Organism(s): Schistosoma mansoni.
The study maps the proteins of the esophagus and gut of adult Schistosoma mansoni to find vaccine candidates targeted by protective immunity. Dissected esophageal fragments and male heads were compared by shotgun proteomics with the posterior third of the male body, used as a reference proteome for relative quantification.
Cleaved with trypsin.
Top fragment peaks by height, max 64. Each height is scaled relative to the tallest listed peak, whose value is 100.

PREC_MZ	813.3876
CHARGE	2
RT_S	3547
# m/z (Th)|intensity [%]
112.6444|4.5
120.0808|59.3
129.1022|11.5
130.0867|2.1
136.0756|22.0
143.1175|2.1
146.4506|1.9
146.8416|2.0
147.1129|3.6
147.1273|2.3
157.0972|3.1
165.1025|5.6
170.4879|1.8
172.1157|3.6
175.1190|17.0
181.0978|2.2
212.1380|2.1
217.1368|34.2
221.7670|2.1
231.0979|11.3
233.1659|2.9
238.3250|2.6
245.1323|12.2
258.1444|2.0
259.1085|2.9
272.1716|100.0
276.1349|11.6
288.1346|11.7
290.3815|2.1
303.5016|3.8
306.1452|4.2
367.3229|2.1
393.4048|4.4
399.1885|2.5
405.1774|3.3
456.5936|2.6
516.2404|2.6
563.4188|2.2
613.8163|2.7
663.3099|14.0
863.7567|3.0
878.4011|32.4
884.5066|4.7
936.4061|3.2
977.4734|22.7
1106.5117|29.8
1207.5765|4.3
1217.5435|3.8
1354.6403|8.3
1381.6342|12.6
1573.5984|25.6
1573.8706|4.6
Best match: MIFQEVSQFREPD (prob. 0.99)
Molecular formula: C72H108N18O23S
Intensity explained: 46%
Cleavages seen: 7 of 12
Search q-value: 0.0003
From protein: Mitogen-activated protein kinase (A0A3Q0KFK2)
Position in protein: 339-351
Taxon: Schistosoma mansoni
Neutral mass: 1624.761 Da
Residues the ladder does not order: M1-I2, F3-Q4, S7-Q8, R10-E11, P12-D13
Ions assigned: immonium F at 120.0808, a_2 at 217.1368, y_7 at 878.4011, y_9 at 1106.5117, y_8 at 977.4734, y_5 at 663.3099, y_11 at 1381.6342, b_2 at 245.1323, internal-FQ at 276.1349, y_2 at 231.0979, y_10-NH3 at 1217.5435, internal-FQE at 405.1774, y_4 at 516.2404